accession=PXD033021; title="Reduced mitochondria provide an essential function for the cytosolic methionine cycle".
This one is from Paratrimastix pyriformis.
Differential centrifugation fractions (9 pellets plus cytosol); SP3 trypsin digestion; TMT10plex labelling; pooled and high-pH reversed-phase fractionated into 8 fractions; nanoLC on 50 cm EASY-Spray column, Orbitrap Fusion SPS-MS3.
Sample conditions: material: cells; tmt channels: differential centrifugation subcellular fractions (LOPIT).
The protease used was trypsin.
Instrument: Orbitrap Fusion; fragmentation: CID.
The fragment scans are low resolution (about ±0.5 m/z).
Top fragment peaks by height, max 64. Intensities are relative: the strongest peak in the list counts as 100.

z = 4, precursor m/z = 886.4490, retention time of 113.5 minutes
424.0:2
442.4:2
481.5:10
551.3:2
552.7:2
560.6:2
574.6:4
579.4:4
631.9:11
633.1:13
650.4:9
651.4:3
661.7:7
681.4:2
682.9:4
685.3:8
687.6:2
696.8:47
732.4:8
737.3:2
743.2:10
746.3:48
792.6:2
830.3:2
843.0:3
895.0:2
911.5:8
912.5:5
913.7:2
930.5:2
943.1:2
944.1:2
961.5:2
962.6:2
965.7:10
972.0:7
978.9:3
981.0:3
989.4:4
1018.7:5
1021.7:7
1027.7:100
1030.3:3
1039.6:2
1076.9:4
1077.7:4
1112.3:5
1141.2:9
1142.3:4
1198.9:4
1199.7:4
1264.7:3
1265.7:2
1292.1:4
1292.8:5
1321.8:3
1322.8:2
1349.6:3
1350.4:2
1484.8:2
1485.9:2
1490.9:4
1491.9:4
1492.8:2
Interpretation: (tmt)-VLHAPVDWDEVPAEATVYGPGAQPMTHAQAR (very strong, 99%)
Precursor error: +1.5 ppm
Matched intensity: 48%
Bonds covered: 12 of 30
Species: Paratrimastix pyriformis
Precursor neutral mass: 3541.767 Da
Annotation:
911.5,y8+
1264.7,y12+
633.1,y12++
1321.8,y13+ +G
1484.8,y14+ +Y
743.2,y14++
843.0,y16++ +TV
1076.9,y21++
1141.2,y22++ +E
442.4,b2+ +(tmt)-VL
579.4,b3+ +H
650.4,b4+ +A
961.5,b7+ +PVD
481.5,b7++
631.9,b9++ +WD
696.8,b10++ +E
1490.9,b11+ +V
746.3,b11++
1030.3,b17++
651.4,b4+ isotope
912.5,y8+ isotope
1265.7,y12+ isotope
1322.8,y13+ isotope
1485.9,y14+ isotope
1491.9,b11+ isotope